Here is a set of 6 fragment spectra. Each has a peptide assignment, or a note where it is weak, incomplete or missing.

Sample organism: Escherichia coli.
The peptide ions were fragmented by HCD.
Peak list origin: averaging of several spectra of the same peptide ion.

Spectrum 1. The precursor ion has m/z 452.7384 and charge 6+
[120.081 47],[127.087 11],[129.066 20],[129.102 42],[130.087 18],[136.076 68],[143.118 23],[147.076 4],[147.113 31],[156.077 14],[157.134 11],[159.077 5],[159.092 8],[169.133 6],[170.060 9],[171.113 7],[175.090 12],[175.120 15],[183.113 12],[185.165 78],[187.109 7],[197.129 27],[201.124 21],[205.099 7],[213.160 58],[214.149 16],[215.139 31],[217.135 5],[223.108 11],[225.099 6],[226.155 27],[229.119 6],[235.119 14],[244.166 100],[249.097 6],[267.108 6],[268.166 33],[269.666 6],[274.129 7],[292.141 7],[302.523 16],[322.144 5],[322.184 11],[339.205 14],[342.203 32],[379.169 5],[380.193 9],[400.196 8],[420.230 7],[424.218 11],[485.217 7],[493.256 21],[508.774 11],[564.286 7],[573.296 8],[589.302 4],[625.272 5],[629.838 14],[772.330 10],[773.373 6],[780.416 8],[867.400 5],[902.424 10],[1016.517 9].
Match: VLEITGPHSYEQVLEHVHHYVPK
Certainty: 90%
Identified fragments:
129.102	y1-H2O
130.087	y1-NH3
136.076	imm Y
147.113	y1
159.077	internal TG
169.133	internal VP-CO
185.165	a2
197.129	internal VP
213.160	b2
215.139	internal IT
225.099	internal HS
226.155	y2-H2O
235.119	internal PH
244.166	y2
249.097	internal EH-H2O
267.108	internal EH
292.141	internal GPH
322.184	y5++
342.203	b3
379.169	internal GPHS
380.193	internal LEH
400.196	internal HYV
420.230	y10+++
485.217	internal PHSY
508.774	y8++
564.286	y9-H2O++
573.296	y9++
629.838	y10++
780.416	y6

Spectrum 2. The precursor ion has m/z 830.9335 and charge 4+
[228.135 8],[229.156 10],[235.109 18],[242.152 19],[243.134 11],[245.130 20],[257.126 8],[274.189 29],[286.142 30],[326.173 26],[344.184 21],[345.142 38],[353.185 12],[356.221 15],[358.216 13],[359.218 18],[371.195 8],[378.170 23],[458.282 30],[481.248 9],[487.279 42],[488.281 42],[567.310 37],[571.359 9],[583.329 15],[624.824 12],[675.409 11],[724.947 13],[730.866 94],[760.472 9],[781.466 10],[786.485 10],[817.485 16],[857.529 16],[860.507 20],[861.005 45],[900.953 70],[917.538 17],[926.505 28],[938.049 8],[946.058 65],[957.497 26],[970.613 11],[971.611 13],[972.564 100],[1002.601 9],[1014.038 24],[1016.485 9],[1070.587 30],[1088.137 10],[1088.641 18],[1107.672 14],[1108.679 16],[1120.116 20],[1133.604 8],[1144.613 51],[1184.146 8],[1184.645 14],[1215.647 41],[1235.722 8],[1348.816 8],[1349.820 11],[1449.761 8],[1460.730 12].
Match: VNPIDFENSEGN[Deamidated]LGLSN[Deamidated]AVLQHLASKLPVSR
Certainty: 45%
Other contenders: VN[Deamidated]PIDFENSEGNLGLSN[Deamidated]AVLQHLASKLPVSR - 20%; VNPIDFEN[Deamidated]SEGNLGLSN[Deamidated]AVLQHLASKLPVSR - 20%
Identified fragments, taking the likeliest candidate:
245.130	y2-NH3
286.142	internal GN[Deamidated]L
326.173	internal PID
344.184	y3-NH3
458.282	y4
571.359	y5
786.485	y7
817.485	y15++
857.529	y8
861.005	y16++
917.538	y17++
946.058	y18++
970.613	y9
971.611	y9 isotope
1002.601	y19++
1016.485	b9
1088.641	y21++
1107.672	y10
1108.679	y10 isotope
1144.613	y22-NH3++
1235.722	y11
1348.816	y12
1349.820	y12 isotope

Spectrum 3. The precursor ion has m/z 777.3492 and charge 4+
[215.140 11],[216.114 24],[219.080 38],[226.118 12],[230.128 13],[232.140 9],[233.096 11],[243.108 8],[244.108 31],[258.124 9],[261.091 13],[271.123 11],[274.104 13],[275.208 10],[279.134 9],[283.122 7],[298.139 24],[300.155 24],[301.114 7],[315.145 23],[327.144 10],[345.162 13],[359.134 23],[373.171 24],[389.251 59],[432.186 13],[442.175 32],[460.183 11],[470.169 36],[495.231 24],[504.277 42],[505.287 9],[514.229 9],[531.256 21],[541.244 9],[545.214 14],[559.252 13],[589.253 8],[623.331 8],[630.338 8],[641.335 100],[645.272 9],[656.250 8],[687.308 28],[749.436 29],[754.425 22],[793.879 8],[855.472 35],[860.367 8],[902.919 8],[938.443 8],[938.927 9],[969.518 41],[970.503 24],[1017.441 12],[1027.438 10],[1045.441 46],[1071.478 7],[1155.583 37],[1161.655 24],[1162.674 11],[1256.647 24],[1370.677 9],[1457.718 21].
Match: VSEGWQN[Deamidated]GWWASMESNTWNTIHDNKK
Certainty: 99%
Identified fragments:
215.140	internal TI
216.114	internal GW-CO
219.080	internal SM
230.128	internal WA-CO
233.096	internal ME-CO
244.108	internal GW
258.124	internal WA
261.091	internal ME
274.104	internal SEG
275.208	y2
298.139	b3-H2O
301.114	internal QN[Deamidated]G
315.145	internal WQ
359.134	internal N[Deamidated]GW
373.171	b4
389.251	y3
460.183	internal SEGW
495.231	internal HDNK
504.277	y4
505.287	y4 isotope
531.256	a5
541.244	b5-H2O
545.214	internal N[Deamidated]GWW
559.252	b5
623.331	y5-H2O
641.335	y5
687.308	b6
754.425	y6
793.879	y13++
855.472	y7
902.919	y15++
938.443	y16++
969.518	y8
1017.441	a9
1027.438	b9-H2O
1045.441	b9
1155.583	y9
1256.647	y10
1370.677	y11
1457.718	y12

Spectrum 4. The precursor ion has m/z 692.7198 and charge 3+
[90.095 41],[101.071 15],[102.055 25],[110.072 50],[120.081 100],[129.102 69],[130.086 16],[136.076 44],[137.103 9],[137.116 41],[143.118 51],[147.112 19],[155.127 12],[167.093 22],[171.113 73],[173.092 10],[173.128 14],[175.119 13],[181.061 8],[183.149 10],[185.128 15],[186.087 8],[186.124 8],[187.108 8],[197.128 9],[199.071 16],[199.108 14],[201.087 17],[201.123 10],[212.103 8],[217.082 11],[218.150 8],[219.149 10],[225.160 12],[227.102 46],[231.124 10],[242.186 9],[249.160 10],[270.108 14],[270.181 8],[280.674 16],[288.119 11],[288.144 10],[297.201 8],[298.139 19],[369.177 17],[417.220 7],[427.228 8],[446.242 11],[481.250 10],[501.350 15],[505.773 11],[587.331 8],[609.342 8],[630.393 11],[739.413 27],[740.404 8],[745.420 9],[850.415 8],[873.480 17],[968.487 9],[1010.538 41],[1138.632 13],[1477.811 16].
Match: VAESVIPEIKHQDEVRVK
Certainty: 99%
Identified fragments:
101.071	imm Q
102.055	imm E
110.072	imm H
129.102	y1-H2O
130.086	y1-NH3
143.118	a2
147.112	y1
171.113	b2
270.108	internal AES-H2O
288.119	internal AES
369.177	b4-H2O
501.350	y4
505.773	y8++
630.393	y5
739.413	y12++
745.420	y6
873.480	y7
1010.538	y8
1138.632	y9
1477.811	y12

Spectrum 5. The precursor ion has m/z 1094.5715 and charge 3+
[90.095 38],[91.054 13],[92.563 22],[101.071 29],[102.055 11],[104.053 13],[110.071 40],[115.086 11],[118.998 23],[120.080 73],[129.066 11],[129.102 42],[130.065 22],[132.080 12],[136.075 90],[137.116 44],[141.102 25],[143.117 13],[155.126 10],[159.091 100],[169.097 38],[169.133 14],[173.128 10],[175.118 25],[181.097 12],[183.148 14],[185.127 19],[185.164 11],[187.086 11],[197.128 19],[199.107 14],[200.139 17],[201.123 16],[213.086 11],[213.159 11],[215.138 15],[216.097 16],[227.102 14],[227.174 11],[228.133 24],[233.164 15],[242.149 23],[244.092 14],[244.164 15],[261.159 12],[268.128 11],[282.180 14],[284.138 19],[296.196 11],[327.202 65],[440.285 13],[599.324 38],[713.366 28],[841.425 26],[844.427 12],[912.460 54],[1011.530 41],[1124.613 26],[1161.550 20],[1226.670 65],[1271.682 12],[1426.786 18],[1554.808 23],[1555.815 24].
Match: VNILQPGPGVGGHCIAVDPWFIVAQNPQQAR
Certainty: 90%
Identified fragments:
101.071	imm Q
110.071	imm H
120.080	imm F
159.091	imm W
175.118	y1
185.127	internal IA
185.164	internal IV-CO
200.139	internal NI-CO
213.086	internal DP
213.159	internal IV
227.174	internal IL
228.133	internal NI
233.164	internal FI-CO
242.149	internal LQ
261.159	internal FI
284.138	internal PW
327.202	b3
440.285	b4
599.324	y5
713.366	y6
841.425	y7
912.460	y8
1011.530	y9
1124.613	y10
1226.670	b13
1271.682	y11
1554.808	y13
1555.815	y13 isotope

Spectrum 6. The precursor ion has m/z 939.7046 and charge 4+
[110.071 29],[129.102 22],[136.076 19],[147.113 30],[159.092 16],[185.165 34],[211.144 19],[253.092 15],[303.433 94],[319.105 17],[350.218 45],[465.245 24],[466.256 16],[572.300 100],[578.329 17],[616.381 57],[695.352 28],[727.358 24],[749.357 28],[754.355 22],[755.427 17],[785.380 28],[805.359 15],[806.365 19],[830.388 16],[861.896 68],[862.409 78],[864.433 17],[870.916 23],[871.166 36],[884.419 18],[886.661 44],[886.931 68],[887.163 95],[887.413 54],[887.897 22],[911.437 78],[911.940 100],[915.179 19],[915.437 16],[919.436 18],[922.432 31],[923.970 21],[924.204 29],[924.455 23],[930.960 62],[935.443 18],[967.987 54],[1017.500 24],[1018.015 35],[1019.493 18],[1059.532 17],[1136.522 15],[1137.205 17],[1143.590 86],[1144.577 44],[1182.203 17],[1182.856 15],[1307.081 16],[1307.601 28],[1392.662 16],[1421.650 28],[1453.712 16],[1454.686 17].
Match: VIHDISEM[Oxidation]NRIEPGDVLVTDM[Oxidation]TDPDWEPIMKK
Certainty: 90%
Identified fragments:
110.071	imm H
129.102	y1-H2O
147.113	y1
159.092	imm W
185.165	a2
350.218	b3
465.245	b4
466.256	y7++
572.300	y9++
578.329	b5
616.381	y5
727.358	b12++
861.896	b15++
862.409	b15++ isotope
886.661	y30++++
911.437	b16++
911.940	b16++ isotope
935.443	p-NH3++++
967.987	b17++
1017.500	b18++
1018.015	b18++ isotope
1059.532	b19-NH3++
1143.590	y9
1144.577	y9 isotope
1453.712	b12